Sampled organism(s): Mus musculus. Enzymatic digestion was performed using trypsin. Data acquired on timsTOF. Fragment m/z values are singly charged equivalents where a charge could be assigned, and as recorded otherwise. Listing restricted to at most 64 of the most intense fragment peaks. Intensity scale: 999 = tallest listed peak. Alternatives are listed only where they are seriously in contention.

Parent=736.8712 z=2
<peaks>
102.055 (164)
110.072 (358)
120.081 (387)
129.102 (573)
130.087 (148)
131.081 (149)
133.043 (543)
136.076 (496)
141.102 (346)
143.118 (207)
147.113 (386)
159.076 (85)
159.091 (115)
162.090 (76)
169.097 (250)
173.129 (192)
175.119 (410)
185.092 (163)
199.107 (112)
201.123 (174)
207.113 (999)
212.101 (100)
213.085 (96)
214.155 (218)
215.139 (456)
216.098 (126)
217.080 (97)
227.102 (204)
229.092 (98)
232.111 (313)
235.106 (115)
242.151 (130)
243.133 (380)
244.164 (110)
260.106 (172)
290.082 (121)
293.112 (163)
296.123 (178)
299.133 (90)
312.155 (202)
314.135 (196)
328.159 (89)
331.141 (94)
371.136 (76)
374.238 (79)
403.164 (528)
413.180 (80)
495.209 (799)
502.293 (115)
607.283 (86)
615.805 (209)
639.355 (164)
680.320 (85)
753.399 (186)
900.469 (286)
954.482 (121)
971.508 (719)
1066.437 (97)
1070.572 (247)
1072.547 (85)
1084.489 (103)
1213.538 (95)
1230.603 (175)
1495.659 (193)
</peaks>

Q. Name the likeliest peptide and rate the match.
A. LEC[Carbamidomethyl]VAFNHQNLK
ID confidence: confident

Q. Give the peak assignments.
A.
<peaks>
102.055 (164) E immonium
110.072 (358) H immonium
120.081 (387) F immonium
129.102 (573) y1-H2O
130.087 (148) y1-NH3
131.081 (149) ?
133.043 (543) C(cam) immonium
136.076 (496) ?
141.102 (346) ?
143.118 (207) ?
147.113 (386) y1
159.076 (85) ?
159.091 (115) ?
162.090 (76) ?
169.097 (250) ?
173.129 (192) ?
175.119 (410) ?
185.092 (163) ?
199.107 (112) ?
201.123 (174) ?
207.113 (999) ?
212.101 (100) ?
213.085 (96) ?
214.155 (218) ?
215.139 (456) a2
216.098 (126) ?
217.080 (97) ?
227.102 (204) ?
229.092 (98) ?
232.111 (313) ?
235.106 (115) ?
242.151 (130) ?
243.133 (380) b2
244.164 (110) ?
260.106 (172) ?
290.082 (121) ?
293.112 (163) ?
296.123 (178) ?
299.133 (90) ?
312.155 (202) ?
314.135 (196) ?
328.159 (89) ?
331.141 (94) internal-C[Carbamidomethyl]VA
371.136 (76) ?
374.238 (79) y3
403.164 (528) b3
413.180 (80) ?
495.209 (799) ?
502.293 (115) y4
607.283 (86) ?
615.805 (209) y10++
639.355 (164) y5
680.320 (85) y11++
753.399 (186) y6
900.469 (286) y7
954.482 (121) y8-NH3
971.508 (719) y8
1066.437 (97) ?
1070.572 (247) y9
1072.547 (85) ?
1084.489 (103) ?
1213.538 (95) b10
1230.603 (175) y10
1495.659 (193) ?
</peaks>